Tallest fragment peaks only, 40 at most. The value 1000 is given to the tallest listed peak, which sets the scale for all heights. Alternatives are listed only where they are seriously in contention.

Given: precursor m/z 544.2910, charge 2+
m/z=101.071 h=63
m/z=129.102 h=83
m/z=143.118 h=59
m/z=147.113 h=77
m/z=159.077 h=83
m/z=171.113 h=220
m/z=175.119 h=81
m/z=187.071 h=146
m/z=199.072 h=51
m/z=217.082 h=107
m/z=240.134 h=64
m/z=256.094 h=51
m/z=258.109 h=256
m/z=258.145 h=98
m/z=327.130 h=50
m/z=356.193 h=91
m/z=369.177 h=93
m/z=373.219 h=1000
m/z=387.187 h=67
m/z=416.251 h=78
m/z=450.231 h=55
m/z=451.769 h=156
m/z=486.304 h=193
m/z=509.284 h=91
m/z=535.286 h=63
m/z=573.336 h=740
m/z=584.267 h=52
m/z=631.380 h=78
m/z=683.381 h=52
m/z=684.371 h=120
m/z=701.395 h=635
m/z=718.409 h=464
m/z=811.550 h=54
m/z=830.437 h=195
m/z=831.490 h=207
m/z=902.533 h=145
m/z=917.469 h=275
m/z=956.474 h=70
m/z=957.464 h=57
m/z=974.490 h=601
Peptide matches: {"LGSEQSIPTR": "99%"}
Mods: none
Elemental formula: C45H78N14O17
Monoisotopic mass: 1086.5669 Da
Error: +0.5 ppm
Share of listed intensity explained: 75%
Bond coverage: 8 of 9
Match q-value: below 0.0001
From protein: Prepilin-type N-terminal cleavage/methylation domain-containing protein (Amuc_1583, B2ULL6)
Position in protein: 165-174
Species: Akkermansia muciniphila
Observed mass: 1086.567 Da
Peak annotations: 175.119 [y_1]; 373.219 [y_3]; 486.304 [y_4]; 573.336 [y_5]; 701.395 [y_6]; 830.437 [y_7]; 917.469 [y_8]; 974.490 [y_9]; 171.113 [b_2]; 258.145 [b_3]; 387.187 [b_4]; 356.193 [y_3-NH3]; 683.381 [y_6-H2O]; 684.371 [y_6-NH3]; 450.231 [y_8-H2O^2]; 956.474 [y_9-H2O]; 957.464 [y_9-NH3]; 240.134 [b_3-H2O]; 369.177 [b_4-H2O]; 584.267 [b_6-H2O]; 143.118 [a_2]; 535.286 [parent-H2O^2]; 199.072 [internal SE-H2O]; 217.082 [internal SE]; 258.109 [internal EQ]; 101.071 [Imm-Q]

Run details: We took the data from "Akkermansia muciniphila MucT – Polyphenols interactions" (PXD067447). The analysed material came from Akkermansia muciniphila ATCC BAA-835. Sample details: strain: MucT (ATCC BAA-835); material: cells; medium: basal medium; treatment: vehicle control; time: 12 h. Digest: trypsin. Spectra were recorded on Orbitrap Exploris 480 using HCD fragmentation.